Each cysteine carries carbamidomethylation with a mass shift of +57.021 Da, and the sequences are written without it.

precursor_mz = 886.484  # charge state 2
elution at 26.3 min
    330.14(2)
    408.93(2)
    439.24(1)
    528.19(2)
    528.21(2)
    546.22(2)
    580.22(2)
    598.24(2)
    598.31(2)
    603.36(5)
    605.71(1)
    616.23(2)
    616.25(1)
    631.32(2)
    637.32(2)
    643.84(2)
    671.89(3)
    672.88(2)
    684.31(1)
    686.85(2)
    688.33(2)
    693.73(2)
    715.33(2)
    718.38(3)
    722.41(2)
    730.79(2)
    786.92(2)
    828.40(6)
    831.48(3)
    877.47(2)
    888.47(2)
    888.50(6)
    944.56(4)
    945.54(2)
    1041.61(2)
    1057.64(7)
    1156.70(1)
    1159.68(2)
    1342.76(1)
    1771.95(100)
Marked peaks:
598.24	b6-H2O
603.36	y5
616.25	b6
671.89	y12 2+
715.33	b7
718.38	y6
722.41	y13 2+
786.92	y14 2+
828.40	b8
831.48	y7
877.47	parent-H2O 2+
944.56	y8
1057.64	y9
1156.70	y10
1342.76	y12
1771.95	parent
Assignment: AQETGEVIIIDKQTAR [99%]
Modifications: none
Elemental formula: C75H130N22O27
Theoretical neutral mass: 1770.9476 Da
Cleavages seen: 9 of 15
Protein: Uncharacterized protein (CCNA_02913, A0A0H3CDE9)
Residues: 67-82
Precursor neutral mass: 1770.953 Da
Order not shown by the fragments: A1-Q2, G5-E6, K12-R16

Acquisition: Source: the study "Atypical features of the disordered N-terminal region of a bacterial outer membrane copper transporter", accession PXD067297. In terms of species, the sample is from Caulobacter vibrioides NA1000. Sample details: strain: NA1000; medium: PYE. The peptides result from digestion with trypsin. Spectrometer: timsTOF Pro.